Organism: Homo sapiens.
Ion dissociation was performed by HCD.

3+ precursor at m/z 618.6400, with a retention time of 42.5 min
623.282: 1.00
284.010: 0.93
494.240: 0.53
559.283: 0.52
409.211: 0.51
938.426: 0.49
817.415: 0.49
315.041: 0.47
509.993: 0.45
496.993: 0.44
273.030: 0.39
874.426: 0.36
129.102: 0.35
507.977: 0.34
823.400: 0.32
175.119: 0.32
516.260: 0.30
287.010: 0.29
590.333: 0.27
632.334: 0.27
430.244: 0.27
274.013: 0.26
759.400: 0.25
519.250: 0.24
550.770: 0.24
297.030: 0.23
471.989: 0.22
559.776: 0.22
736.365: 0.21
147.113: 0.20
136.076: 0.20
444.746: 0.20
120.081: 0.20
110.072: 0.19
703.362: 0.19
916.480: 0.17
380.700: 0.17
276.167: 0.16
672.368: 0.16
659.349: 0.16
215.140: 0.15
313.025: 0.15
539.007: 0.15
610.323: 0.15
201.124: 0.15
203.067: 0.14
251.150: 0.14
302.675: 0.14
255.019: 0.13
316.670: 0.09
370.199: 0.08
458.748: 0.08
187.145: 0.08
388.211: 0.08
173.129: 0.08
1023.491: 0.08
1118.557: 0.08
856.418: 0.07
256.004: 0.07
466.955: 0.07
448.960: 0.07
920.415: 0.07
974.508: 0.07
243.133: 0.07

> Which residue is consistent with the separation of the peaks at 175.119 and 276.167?
The residue mass of threonine (T) is 101.048, which matches the gap of 101.048.

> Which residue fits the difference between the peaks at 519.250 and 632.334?
The residue mass of leucine or isoleucine (L/I) is 113.084, which matches the gap of 113.084.

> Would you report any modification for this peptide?
Yes; oxidation on M15.

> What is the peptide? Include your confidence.
#1 HLHMLAGGVDSLEAM(+15.99)TR (prob. 0.99)

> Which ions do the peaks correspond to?
623.28: y5, 494.24: y4, 559.28: y5-CH4SO, 409.21: b8++, 938.43: y8, 817.42: b8, 874.43: y8-CH4SO, 823.40: y7, 175.12: y1, 516.26: b10++, 632.33: b5, 430.24: y4-CH4SO, 759.40: y7-CH4SO, 519.25: b4, 550.77: b11-H2O++, 559.78: b11++, 736.37: y6, 110.07: imm. H, 916.48: b9, 380.70: b7++, 276.17: y2, 672.37: y6-CH4SO, 215.14: int(LE-CO), 201.12: int(SL), 203.07: int(DS), 251.15: b2, 316.67: b5++, 370.20: b3-H2O, 458.75: b9++, 388.21: b3, 173.13: int(SL-CO), 920.42: y8-H2O, 243.13: int(LE)

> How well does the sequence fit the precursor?
Referenced to the computed m/z of 618.6381, the error is +3.1 ppm.